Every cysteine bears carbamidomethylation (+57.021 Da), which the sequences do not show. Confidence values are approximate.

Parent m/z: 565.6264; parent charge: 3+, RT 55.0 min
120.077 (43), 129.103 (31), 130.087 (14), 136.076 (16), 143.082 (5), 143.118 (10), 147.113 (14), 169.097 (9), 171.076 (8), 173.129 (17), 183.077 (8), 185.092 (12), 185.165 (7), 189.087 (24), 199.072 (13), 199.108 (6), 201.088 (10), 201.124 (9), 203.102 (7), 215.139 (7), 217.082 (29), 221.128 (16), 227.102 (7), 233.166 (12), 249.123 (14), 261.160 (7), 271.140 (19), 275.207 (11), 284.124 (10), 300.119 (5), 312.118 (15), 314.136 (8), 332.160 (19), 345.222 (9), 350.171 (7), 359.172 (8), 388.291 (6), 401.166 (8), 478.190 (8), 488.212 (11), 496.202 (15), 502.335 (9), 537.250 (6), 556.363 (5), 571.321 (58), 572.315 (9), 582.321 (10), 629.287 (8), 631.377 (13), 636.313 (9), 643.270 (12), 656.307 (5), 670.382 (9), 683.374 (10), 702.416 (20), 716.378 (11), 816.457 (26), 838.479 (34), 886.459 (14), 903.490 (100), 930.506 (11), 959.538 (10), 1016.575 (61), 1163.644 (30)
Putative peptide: [+42.0106]-ASETTFLSNAENLKK
How sure: very high
Modifications: acetylation on the N-terminus | Molecular formula: C73H119N19O27 | Theoretical neutral mass: 1693.8523 Da | Mass error: +3.0 ppm | Explained intensity: 43% | Bond coverage: 12 of 14 | Protein match: Glutamine synthetase (SMACR_06609, A0A8S8ZPY6) | Protein's organism: Sordaria macrospora | Order taken from the database: A1-S2
Annotation: {"129.103": "y1-H2O", "130.087": "y1-NH3", "147.113": "y1", "183.077": "b2-H2O", "201.088": "b2", "275.207": "y2", "312.118": "b3-H2O", "332.160": "TTF-H2O internal", "350.171": "TTF internal", "388.291": "y3", "502.335": "y4", "582.321": "y10++", "631.377": "y5", "683.374": "y12++", "702.416": "y6", "816.457": "y7", "886.459": "y8-NH3", "903.490": "y8", "1016.575": "y9", "1163.644": "y10"}

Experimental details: The material is from Sordaria macrospora. Digestion of the proteins employed trypsin.